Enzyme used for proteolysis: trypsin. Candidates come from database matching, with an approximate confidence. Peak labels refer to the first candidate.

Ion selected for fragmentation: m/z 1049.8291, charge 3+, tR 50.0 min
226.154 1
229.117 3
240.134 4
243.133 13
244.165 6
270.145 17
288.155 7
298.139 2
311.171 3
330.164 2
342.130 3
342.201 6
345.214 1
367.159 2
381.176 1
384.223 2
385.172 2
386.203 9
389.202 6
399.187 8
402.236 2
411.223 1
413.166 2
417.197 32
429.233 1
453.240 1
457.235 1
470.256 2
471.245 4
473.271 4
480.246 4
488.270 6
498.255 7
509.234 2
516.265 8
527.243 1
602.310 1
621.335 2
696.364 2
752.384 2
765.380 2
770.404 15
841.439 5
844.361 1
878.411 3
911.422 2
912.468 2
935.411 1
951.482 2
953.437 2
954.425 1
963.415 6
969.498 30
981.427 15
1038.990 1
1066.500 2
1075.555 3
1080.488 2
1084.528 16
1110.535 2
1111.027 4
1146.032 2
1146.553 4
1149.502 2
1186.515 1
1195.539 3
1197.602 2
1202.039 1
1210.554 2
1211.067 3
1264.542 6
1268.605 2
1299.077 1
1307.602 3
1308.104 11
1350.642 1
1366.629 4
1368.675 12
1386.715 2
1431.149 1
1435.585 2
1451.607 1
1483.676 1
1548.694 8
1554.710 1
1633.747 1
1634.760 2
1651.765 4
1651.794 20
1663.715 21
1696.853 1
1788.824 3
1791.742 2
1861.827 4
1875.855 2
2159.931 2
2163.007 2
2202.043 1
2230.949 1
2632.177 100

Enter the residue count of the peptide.
It has 33 residues.

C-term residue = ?
Lysine, symbol K.

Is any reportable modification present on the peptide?
Yes. Modification(s): deamidation on N22.

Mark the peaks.
- y2 +PK, 244.165
- y3 +T, 345.214
- y4 +G, 402.236
- y5 +A, 473.271
- y6 +E, 602.310
- y8 +PA, 770.404
- y9 +A, 841.439
- y10 +A, 912.468
- y11 +G, 969.498
- y12 +N[Deamidated], 1084.528
- y13 +L, 1197.602
- y15 +GN, 1368.675
- y16 +D, 1483.676
- y17 +A, 1554.710
- y18 +P, 1651.794
- y19 +H, 1788.824
- y20 +S, 1875.855
- y23 +SSL, 2163.007
- y24^2 +G, 1110.535
- y25^2 +A, 1146.032
- y26^2 +E, 1210.554
- y28 +PD, 2632.177
- b3 +SSL, 288.155
- b4 +E, 417.197
- b5 +V, 516.265
- y2-H2O, 226.154
- y4-H2O, 384.223
- y8-H2O, 752.384
- y11-H2O, 951.482
- y12-H2O, 1066.500
- y15-H2O, 1350.642
- y18-NH3, 1634.760
- y24-H2O, 2202.043
- y26-NH3^2, 1202.039
- y28-H2O^2, 1307.602
- y28-NH3^2, 1308.104
- b3-H2O, 270.145
- b4-H2O, 399.187
- b5-H2O, 498.255
- a4, 389.202
- a5, 488.270
- int EV, 229.117
- int AAP, 240.134
- int LE, 243.133
- int PAE, 298.139
- int AAPA, 311.171
- int SLE, 330.164
- int PDE, 342.130
- int LEV, 342.201
- int PDEA, 413.166
- int SLEV, 429.233
- int PAEAGT, 527.243
- y24^2 M+1, 1111.027

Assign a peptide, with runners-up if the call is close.
SSLEVPDEAGSSLSHPADGNLN[Deamidated]GAAPAEAGTPK - 0.99

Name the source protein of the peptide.
Rho-GTPase-activating protein 8 (SMACR_06590, A0A8S9A0T3), residues 776 to 808.

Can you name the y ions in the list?
y2, y3, y4, y5, y6, y8, y9, y10, y11, y12, y13, y15, y16, y17, y18, y19, y20, y23, y24, y25, y26 and y28.

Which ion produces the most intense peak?
The peak at m/z 2632.177 comes from y28, that is, the last 28 residues (PDEAGSSLSHPADGNLNGAAPAEAGTPK), charge 1+.